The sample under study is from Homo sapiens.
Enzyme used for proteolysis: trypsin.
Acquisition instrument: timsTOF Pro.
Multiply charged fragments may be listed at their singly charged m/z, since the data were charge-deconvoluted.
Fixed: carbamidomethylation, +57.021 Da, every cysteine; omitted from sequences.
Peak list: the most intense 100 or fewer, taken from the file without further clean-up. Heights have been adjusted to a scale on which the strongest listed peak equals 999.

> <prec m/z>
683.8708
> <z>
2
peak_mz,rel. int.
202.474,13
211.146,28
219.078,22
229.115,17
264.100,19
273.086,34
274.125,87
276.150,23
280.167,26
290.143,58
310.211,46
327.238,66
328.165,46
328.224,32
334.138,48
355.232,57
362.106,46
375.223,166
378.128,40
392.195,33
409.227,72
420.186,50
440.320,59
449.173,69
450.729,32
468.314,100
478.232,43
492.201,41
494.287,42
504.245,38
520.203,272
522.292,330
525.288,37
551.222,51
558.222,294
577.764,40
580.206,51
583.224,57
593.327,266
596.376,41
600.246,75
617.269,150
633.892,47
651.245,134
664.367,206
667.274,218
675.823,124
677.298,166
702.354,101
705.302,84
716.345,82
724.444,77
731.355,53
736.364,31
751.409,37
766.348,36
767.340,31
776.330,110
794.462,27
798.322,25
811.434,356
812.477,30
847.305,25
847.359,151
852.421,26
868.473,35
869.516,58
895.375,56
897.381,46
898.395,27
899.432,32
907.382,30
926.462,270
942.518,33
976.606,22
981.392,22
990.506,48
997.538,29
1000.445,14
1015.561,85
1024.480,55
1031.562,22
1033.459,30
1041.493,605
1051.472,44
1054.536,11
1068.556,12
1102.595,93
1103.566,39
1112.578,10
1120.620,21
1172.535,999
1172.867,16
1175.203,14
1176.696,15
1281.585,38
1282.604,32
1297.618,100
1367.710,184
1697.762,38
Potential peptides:
1. AALVIQQSGFSVF: 0.70
Precursor neutral mass: 1365.727 Da
Matched peaks:
ion	m/z
a4+	327.238
b4+	355.232
a5+	440.320
b5+	468.314
b6+	596.376
b7+	724.444
b9+	868.473
y8+	899.432
b10-H2O+	997.538
b10+	1015.561
b11+	1102.595